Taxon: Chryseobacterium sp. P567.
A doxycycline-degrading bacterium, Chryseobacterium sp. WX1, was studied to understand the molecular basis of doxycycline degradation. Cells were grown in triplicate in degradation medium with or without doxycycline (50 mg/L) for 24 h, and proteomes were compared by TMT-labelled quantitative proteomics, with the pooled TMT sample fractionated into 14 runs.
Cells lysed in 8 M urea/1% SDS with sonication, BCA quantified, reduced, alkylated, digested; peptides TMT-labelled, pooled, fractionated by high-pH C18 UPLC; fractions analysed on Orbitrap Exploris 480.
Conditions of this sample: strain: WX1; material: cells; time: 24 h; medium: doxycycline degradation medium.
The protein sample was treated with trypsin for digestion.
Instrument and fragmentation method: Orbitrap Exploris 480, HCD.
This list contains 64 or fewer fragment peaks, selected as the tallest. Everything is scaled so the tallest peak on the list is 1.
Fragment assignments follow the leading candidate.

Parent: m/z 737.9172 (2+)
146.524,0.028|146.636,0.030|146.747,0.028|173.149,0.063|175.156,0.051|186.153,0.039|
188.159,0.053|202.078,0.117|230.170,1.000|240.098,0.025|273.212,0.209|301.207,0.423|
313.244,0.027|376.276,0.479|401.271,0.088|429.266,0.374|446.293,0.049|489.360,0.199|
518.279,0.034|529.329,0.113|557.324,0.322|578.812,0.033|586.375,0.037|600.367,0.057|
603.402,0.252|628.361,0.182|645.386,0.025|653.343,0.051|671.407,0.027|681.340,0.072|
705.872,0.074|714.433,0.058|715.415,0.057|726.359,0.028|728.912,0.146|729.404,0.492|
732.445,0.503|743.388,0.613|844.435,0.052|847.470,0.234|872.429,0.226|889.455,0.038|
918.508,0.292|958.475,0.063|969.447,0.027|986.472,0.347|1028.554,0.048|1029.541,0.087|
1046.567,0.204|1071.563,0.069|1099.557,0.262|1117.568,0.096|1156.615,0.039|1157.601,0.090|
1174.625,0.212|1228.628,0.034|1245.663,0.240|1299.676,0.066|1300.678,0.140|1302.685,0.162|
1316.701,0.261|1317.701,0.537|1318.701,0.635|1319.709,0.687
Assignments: 230.170 is intact tag | 273.212 is a1 | 301.207 is b1 | 376.276 is y1 | 401.271 is a2 | 429.266 is b2 | 489.360 is y2 | 529.329 is a3 | 557.324 is b3 | 578.812 is y8-H2O²⁺ | 586.375 is y3-NH3 | 600.367 is a4 | 603.402 is y3 | 628.361 is b4 | 714.433 is y4-H2O | 715.415 is y4-NH3 | 726.359 is b5-NH3 | 728.912 is precursor-H2O²⁺ | 729.404 is precursor-NH3²⁺ | 732.445 is y4 | 743.388 is b5 | 844.435 is a6 | 847.470 is y5 | 872.429 is b6 | 918.508 is y6 | 958.475 is a7 | 969.447 is b7-NH3 | 986.472 is b7 | 1028.554 is y7-H2O | 1029.541 is y7-NH3 | 1046.567 is y7 | 1071.563 is a8 | 1099.557 is b8 | 1156.615 is y8-H2O | 1157.601 is y8-NH3 | 1174.625 is y8
Interpretation: (tmt)-AQQADENLK(tmt) (secure)
Mods: a TMT 6/10/11-plex tag on the N-terminus and a TMT 6/10/11-plex tag on K9; Elemental formula: C57[13C]8H109N15[15N]2O21; Explained intensity: 68%; Bond coverage: 8 of 8; Measured neutral mass: 1473.820 Da